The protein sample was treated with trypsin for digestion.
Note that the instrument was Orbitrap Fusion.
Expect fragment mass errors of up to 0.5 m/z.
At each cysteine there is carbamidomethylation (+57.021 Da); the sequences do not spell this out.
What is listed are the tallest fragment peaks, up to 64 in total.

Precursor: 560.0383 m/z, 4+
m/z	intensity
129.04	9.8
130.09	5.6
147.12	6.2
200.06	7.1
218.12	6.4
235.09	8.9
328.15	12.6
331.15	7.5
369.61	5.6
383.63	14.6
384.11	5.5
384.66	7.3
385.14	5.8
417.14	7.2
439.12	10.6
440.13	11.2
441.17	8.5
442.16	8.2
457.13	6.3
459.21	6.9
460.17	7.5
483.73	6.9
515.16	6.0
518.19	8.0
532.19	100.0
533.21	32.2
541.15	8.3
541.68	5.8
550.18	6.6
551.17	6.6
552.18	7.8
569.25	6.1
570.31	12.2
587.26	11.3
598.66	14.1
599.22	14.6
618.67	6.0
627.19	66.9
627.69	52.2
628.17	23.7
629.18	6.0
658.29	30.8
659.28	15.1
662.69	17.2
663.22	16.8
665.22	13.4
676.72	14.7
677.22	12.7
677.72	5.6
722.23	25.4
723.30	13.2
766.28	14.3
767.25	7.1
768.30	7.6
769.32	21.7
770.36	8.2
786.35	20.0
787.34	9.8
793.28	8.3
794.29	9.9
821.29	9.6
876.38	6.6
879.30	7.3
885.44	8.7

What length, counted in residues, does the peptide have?
Residues: 20.

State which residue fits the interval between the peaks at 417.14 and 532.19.
Taking the difference yields 115.05, in agreement with aspartate (D), residue mass 115.03.

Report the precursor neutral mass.
2236.124 Da, which is the difference m/z − 1.00728 multiplied by 4.

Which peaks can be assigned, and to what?
532.19 [b4] | 627.19 [b11^2+] | 533.21 [b4 isotope] | 658.29 [y6] | 769.32 [y7-NH3] | 786.35 [y7] | 659.28 [y6 isotope] | 676.72 [b12^2+] | 599.22 [b10^2+] | 383.63 [b6^2+] | 766.28 [b6] | 587.26 [y5] | 440.13 [b7^2+] | 787.34 [y7 isotope] | 129.04 [a1 or y1-H2O] | 885.44 [y8] | 541.15 [b9^2+] | 770.36 [y7-NH3 isotope] | 331.15 [y3] | 879.30 [b7] | 417.14 [b3] | 767.25 [b6 isotope] | 459.21 [y4] | 218.12 [y2] | 147.12 [y1] | 515.16 [b4-NH3]

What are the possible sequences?
RPYDPHLSDDGVVQAQQLAK - confident, 99%

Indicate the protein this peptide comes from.
Phosphoglycerate mutase (Tery_2127, Q113G3), residues 28 to 47.

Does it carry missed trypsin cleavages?
Zero missed sites.